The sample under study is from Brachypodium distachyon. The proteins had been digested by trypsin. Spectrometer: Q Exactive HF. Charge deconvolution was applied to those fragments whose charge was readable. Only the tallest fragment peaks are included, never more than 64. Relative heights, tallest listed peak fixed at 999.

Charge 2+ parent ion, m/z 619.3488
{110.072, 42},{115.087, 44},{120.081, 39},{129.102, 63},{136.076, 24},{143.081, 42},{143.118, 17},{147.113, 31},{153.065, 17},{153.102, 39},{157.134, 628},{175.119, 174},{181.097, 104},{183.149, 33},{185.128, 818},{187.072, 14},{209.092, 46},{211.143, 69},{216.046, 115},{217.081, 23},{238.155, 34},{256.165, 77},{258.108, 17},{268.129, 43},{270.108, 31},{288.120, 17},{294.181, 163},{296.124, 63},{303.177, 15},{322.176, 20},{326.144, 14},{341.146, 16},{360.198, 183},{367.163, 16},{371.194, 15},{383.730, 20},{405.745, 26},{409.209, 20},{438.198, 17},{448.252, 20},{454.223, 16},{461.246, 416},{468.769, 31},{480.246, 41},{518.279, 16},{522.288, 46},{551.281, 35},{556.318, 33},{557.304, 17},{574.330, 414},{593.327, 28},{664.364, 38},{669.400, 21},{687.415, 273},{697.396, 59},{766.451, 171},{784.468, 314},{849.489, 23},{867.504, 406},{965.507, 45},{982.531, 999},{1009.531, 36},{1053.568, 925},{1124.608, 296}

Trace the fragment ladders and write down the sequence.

The precursor at m/z 619.3488 with charge 2+ has a neutral mass of 1236.683 Da.

For the y series, read from the C-terminus and start from water plus a proton (19.018):
y1 175.119: +156.101 = R
y2 303.177: +128.058 = Q
y3 360.198: +57.021 = G
y4 461.246: +101.048 = T
y5 574.330: +113.084 = L/I
y6 687.415: +113.085 = L/I
y7 784.468: +97.053 = P
y8 867.504: +83.036 = T(-18.01)
y9 982.531: +115.027 = D
y10 1053.568: +71.037 = A
y11 1124.608: +71.040 = A
Interval from the last y ion to the full peptide (MH+): 113.08 = L/I

The b-ion series, read from the N-terminus, with a start of 1.007 (one proton):
b2 185.128: +184.121 = a gap consistent with A + L/I
b3 256.165: +71.037 = A
b4 371.194: +115.029 = D
b? 551.281: +180.087 = a gap that this step does not resolve
b? 664.364: +113.083 = L/I

Assigned peptide LAADT(-18.01)PLLTGQR, theoretical mass 1236.683 Da. The mass differences alone cannot distinguish L from I.

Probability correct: 0.85
Peak assignments: 175.119 y1, 303.177 y2, 360.198 y3, 461.246 y4, 574.330 y5, 687.415 y6, 784.468 y7, 867.504 y8, 982.531 y9, 1053.568 y10, 1124.608 y11, 185.128 b2, 256.165 b3, 371.194 b4, 551.281 b6, 664.364 b7, 556.318 y5-H2O, 557.304 y5-NH3, 669.400 y6-H2O, 766.451 y7-H2O, 383.730 y7-H2O++, 849.489 y8-H2O, 965.507 y9-NH3, 518.279 y10-H2O++, 238.155 b3-H2O, 157.134 a2, 115.087 int AA-CO, 143.081 int AA, 153.102 int T(-18.01)P-CO, 181.097 int T(-18.01)P, 183.149 int PL-CO, 187.072 int AD, 211.143 int PL, 258.108 int AAD, 270.108 int ADT(-18.01), 294.181 int T(-18.01)PL, 296.124 int DT(-18.01)P, 341.146 int AADT(-18.01), 367.163 int ADT(-18.01)P, 409.209 int DT(-18.01)PL